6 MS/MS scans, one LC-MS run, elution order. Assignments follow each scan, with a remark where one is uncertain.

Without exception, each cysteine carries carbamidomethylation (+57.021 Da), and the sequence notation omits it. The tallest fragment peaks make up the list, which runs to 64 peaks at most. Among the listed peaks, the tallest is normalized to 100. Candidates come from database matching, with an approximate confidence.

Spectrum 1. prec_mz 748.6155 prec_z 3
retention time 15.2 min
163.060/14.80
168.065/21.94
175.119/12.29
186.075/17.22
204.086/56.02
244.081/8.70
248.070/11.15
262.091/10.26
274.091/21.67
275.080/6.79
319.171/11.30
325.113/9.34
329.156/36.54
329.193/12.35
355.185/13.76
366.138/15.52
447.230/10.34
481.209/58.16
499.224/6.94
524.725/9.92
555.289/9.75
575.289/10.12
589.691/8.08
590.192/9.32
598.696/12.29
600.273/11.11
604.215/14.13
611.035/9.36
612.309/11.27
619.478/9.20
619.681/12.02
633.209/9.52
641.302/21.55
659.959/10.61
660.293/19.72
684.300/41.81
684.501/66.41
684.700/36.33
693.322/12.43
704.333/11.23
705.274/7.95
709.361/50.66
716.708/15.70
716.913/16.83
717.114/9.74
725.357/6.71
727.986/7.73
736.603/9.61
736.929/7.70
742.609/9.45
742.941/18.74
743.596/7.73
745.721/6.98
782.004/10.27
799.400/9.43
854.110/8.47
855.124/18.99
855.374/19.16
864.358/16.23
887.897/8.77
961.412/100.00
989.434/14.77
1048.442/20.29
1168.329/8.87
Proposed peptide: SCNNQCACNSSPCEQQSGR, 0.99
Elemental formula: C80H130N32O36S4; Cleavages seen: 11 of 18; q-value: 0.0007
Fragment annotation: 175.119 y1+ | 319.171 y3+ | 447.230 y4+ | 575.289 y5+ | 704.333 y6+ | 864.358 y7+ | 961.412 y8+ | 481.209 y8++ | 1048.442 y9+ | 524.725 y9++ | 705.274 y12++ | 248.070 b2+ | 604.215 b5+ | 742.609 prec-H2O+++ | 742.941 prec-NH3+++

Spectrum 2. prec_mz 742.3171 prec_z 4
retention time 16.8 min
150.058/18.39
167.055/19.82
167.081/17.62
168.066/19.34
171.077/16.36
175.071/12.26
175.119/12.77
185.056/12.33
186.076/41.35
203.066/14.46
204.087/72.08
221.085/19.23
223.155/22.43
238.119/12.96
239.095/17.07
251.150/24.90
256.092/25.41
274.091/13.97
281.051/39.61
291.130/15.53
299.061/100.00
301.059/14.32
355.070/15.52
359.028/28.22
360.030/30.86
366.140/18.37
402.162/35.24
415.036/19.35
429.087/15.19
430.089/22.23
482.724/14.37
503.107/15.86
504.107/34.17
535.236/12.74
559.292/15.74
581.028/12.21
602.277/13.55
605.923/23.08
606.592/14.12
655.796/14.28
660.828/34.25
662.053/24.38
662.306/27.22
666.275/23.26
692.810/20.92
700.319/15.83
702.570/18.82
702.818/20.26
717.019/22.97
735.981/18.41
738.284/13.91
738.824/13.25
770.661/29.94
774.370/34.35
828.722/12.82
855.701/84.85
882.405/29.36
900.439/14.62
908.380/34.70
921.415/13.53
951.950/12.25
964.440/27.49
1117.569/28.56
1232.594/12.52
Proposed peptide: DSAQPSAPNGPEPGGSDQEHSPHHQCSR, 0.60; none of these, 0.40
Fragment annotation: 175.119 y1+ | 921.415 y7+ | 908.380 y16++ | 605.923 y16+++ | 770.661 y21+++ | 855.701 y24+++ | 203.066 b2+ | 402.162 b4+ | 185.056 b2-H2O+ | 256.092 b3-H2O+ | 175.071 a2+

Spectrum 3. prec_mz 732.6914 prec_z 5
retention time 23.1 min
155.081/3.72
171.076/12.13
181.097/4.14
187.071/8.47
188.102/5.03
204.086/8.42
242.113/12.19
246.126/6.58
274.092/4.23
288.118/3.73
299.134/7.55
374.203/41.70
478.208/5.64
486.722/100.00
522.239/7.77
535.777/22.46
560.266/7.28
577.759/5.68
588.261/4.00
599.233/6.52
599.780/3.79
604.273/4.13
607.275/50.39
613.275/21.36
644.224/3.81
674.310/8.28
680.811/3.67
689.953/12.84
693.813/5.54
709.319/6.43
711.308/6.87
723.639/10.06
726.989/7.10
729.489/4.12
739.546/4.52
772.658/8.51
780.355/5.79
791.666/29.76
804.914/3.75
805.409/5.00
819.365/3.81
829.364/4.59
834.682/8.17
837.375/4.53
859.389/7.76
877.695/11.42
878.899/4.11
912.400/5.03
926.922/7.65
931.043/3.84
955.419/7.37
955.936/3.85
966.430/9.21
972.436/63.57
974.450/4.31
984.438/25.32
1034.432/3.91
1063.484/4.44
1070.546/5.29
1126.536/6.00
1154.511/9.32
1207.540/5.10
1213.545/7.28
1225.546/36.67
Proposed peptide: CINGTCYCEEGFTGEDCGKPTCPHACHTQGR, 0.90
Elemental formula: C145H219N47O53S6; Cleavages seen: 11 of 30; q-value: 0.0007
Fragment annotation: 829.364 y7+ | 966.430 y8+ | 1063.484 y9+ | 711.308 y12++ | 1034.432 y18++ | 689.953 y18+++ | 723.639 y19+++ | 772.658 y20+++ | 791.666 y21+++ | 834.682 y22+++ | 877.695 y23+++ | 931.043 y24+++ | 246.126 a2+

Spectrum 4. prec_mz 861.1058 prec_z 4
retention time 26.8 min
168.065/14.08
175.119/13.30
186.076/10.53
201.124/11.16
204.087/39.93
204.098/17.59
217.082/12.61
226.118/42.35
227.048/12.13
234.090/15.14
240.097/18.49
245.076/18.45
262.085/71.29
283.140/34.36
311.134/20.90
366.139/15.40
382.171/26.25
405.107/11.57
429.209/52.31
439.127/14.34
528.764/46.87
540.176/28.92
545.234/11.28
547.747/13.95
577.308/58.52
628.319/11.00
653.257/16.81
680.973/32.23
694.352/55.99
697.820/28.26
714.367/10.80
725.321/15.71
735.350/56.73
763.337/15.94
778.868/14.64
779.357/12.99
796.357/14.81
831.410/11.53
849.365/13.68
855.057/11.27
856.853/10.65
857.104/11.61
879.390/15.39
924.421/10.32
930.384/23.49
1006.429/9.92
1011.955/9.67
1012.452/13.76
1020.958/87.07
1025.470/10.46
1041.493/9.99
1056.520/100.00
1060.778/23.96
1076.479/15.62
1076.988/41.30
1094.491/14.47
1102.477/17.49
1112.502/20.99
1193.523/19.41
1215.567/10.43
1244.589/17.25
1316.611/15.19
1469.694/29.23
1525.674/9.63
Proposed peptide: TCYDIDECSEQPSVCGSHTICNNHPGTFR, 0.90
Elemental formula: C139H209N43O52S4; Cleavages seen: 12 of 28; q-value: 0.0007
Fragment annotation: 175.119 y1+ | 577.308 y5+ | 714.367 y6+ | 1102.477 y9+ | 1215.567 y10+ | 1316.611 y11+ | 879.390 y15++ | 1020.958 y18++ | 680.973 y18+++ | 930.384 y24+++ | 1006.429 y26+++ | 1060.778 y27+++ | 262.085 b2+ | 540.176 b4+ | 653.257 b5+ | 1011.955 y18-H2O++ | 1012.452 y18-NH3++ | 1076.479 y19-NH3++ | 234.090 a2+ | 856.853 prec-NH3++++ | 405.107 internal DEC | 439.127 internal CYD | 857.104 prec-NH3++++ isotope
Another precursor seems to contribute: QQAAYYAQTSPQGMPQHPPAPQGQ (3+), giving 204.098 y2+ | 429.209 y4+ | 694.352 y7+ | 725.321 b6+ | 796.357 b7+ | 831.410 y8+ | 924.421 b8+ | 1025.470 b9+ | 1056.520 y10+ | 1112.502 b10+ | 1244.589 y12+ | 1469.694 y14+ | 1525.674 b14+

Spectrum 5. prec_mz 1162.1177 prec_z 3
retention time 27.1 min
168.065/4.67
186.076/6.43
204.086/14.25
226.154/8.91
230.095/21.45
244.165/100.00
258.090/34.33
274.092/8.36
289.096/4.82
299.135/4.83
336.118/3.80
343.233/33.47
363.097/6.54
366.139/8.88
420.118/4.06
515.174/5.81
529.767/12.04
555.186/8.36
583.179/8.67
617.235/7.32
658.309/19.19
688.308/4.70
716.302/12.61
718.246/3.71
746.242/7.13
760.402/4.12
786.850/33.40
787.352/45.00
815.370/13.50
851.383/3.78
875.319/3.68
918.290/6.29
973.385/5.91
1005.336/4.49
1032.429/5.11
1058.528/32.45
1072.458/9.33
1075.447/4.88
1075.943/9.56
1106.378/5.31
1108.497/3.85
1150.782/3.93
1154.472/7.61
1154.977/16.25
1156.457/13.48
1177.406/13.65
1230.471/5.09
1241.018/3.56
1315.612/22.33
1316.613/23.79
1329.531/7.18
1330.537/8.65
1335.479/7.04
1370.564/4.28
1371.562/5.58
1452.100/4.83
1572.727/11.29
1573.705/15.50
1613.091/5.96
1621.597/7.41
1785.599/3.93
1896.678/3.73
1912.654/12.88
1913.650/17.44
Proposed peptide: CSDGYYGDSTAGTSSDCQPCPCPGGSSCAVVPK, 0.90
Elemental formula: C138H210N40O56S5; Cleavages seen: 14 of 32; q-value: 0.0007
Fragment annotation: 244.165 y2+ | 343.233 y3+ | 760.402 y7+ | 1058.528 y11+ | 529.767 y11++ | 1315.612 y13+ | 658.309 y13++ | 786.850 y15++ | 1075.447 y20++ | 1154.472 y22++ | 363.097 b3+ | 420.118 b4+ | 583.179 b5+ | 746.242 b6+ | 918.290 b8+ | 1106.378 b10+ | 1177.406 b11+ | 1335.479 b13+ | 1912.654 b18+ | 226.154 y2-H2O+ | 555.186 a5+ | 718.246 a6+ | 230.095 internal PC-CO | 258.090 internal PC | 289.096 internal CQ | 299.135 internal PGGS | 336.118 internal DGY | 515.174 internal PCPC | 787.352 y15++ isotope | 1075.943 y20++ isotope | 1154.977 y22++ isotope | 1316.613 y13+ isotope | 1913.650 b18+ isotope

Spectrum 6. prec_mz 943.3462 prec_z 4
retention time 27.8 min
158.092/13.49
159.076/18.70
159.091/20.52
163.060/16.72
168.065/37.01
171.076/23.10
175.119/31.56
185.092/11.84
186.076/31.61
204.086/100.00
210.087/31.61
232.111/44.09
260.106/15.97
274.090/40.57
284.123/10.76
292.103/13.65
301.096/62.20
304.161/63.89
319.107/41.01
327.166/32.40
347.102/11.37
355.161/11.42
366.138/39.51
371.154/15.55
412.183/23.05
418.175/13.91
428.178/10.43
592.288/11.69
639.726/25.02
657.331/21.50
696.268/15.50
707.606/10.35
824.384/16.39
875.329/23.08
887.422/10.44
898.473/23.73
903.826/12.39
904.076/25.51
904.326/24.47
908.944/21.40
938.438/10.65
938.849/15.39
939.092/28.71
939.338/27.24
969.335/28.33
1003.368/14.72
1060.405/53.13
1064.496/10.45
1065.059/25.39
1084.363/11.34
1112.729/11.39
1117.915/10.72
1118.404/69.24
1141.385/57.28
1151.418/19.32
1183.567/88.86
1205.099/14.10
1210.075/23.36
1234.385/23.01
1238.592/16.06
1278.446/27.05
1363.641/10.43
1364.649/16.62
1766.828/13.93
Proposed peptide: GTCVCGECTCHDVDPTGDWGDIHGDTCECDER, 0.90
Elemental formula: C145H216N46O61S6; Cleavages seen: 14 of 31; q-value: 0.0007
Fragment annotation: 175.119 y1+ | 304.161 y2+ | 969.335 y7+ | 1084.363 y8+ | 1141.385 y9+ | 1278.446 y10+ | 639.726 y10++ | 696.268 y11++ | 875.329 y14++ | 1060.405 y18++ | 1117.915 y19++ | 1065.059 y27+++ | 1118.404 y28+++ | 1151.418 y29+++ | 903.826 y30++++ | 159.076 b2+ | 319.107 b3+ | 418.175 b4+ | 158.092 y1-NH3+ | 1003.368 y17-NH3++ | 301.096 b3-H2O+ | 938.849 prec-H2O++++ | 939.092 prec-NH3++++ | 232.111 internal CV-CO | 260.106 internal CV | 347.102 internal CGE | 371.154 internal DPTG | 159.091 imm(W) | 904.076 y30++++ isotope | 904.326 y30++++ 2nd isotope | 939.338 prec-NH3++++ isotope

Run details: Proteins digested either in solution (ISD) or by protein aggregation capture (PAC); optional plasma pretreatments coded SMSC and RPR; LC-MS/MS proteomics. The protease used was trypsin. Peptides were fragmented with HCD.